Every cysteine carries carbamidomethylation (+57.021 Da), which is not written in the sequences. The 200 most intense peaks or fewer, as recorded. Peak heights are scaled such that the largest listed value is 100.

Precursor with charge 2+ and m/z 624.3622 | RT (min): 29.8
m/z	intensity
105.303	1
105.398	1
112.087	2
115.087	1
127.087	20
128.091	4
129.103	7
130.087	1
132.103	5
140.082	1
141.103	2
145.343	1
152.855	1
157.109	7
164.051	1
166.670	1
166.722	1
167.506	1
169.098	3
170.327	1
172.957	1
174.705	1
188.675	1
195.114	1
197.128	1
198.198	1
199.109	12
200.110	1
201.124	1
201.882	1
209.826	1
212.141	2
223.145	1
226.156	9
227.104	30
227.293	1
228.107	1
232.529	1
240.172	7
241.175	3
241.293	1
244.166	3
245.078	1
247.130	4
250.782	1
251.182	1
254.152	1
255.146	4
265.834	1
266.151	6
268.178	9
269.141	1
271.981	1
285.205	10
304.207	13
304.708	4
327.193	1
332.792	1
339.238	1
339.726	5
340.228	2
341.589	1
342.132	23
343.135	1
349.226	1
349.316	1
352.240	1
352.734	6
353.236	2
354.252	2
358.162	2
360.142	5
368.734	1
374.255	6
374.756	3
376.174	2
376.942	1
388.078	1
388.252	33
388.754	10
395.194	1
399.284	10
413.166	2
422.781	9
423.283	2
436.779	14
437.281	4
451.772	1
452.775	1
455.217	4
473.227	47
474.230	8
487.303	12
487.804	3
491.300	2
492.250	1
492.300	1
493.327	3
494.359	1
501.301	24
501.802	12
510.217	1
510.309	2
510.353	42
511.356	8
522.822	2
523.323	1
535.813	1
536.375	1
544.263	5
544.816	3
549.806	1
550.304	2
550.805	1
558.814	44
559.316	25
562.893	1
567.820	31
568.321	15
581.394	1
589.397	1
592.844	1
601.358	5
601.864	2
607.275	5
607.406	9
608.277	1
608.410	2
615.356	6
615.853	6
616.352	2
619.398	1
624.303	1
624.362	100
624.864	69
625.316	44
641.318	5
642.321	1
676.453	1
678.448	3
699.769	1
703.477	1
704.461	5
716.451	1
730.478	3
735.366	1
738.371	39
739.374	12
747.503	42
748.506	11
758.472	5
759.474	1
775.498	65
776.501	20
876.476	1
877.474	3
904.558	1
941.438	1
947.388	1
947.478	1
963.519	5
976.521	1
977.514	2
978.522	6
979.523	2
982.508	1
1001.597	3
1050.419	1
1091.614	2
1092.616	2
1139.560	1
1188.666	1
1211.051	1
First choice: RKPKPPAPEDL
Reliability: 0.99
Mods: none; Elemental formula: C56H94N16O16; Monoisotopic mass: 1246.7034 Da; Bond coverage: 9 of 10; Protein match: Long-chain-fatty-acid--CoA ligase 1 (ACSL1, P33121); Protein positions: 260-270; Protein's organism: Homo sapiens; Neutral mass: 1246.710 Da; Residues whose order the peaks leave open: P3-K4
Peak assignments: 132.103 is y1, 247.130 is y2, 376.174 is y3, 473.227 is y4, 544.263 is y5, 641.318 is y6, 738.371 is y7, 963.519 is y9, 1091.614 is y10, 285.205 is b2, 510.353 is b4, 607.406 is b5, 304.207 is b5^2, 704.461 is b6, 352.734 is b6^2, 775.498 is b7, 388.252 is b7^2, 436.779 is b8^2, 1001.597 is b9, 501.301 is b9^2, 558.814 is b10^2, 358.162 is y3-18, 455.217 is y4-18, 268.178 is b2-17, 493.327 is b4-17, 589.397 is b5-18, 758.472 is b7-17, 549.806 is b10-18^2, 550.304 is b10-17^2, 747.503 is a7, 615.356 is precursor-18^2, 624.362 is precursor^2, 141.103 is internal PA-28, 169.098 is internal PA, 195.114 is internal PP, 199.109 is internal PE-28, 226.156 is internal KP, 227.104 is internal PE, 245.078 is internal ED, 266.151 is internal PPA, 342.132 is internal PED, 354.252 is internal KPK, 395.194 is internal PAPE, 413.166 is internal APED, 491.300 is internal PKPPA, 492.250 is internal PPAPE, 607.275 is internal PPAPED, 112.087 is imm. R-17, 200.110 is internal PE-28 13C, 228.107 is internal PE 13C, 304.708 is b5^2 13C, 343.135 is internal PED 13C, 353.236 is b6^2 13C, 388.754 is b7^2 13C, 437.281 is b8^2 13C, 474.230 is y4 13C, 501.802 is b9^2 13C, 511.356 is b4 13C, 550.805 is b10-17^2 13C, 559.316 is b10^2 13C, 608.277 is internal PPAPED 13C, 608.410 is b5 13C, 615.853 is precursor-18^2 13C, 616.352 is precursor-18^2 13C2, 624.864 is precursor^2 13C, 642.321 is y6 13C, 739.374 is y7 13C, 748.506 is a7 13C, 759.474 is b7-17 13C, 776.501 is b7 13C, 1092.616 is y10 13C

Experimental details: Sample from Homo sapiens. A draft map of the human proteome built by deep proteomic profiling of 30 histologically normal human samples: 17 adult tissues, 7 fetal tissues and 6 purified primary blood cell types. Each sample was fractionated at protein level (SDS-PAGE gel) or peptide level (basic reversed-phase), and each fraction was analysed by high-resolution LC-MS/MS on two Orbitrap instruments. Recorded for this sample: clinical group: histologically normal; time: adult; material: heart; extract: basic reversed-phase peptide fractionation; method: basic reversed-phase fractionation, LTQ Orbitrap Velos; fraction: 13. The data were collected using HCD fragmentation.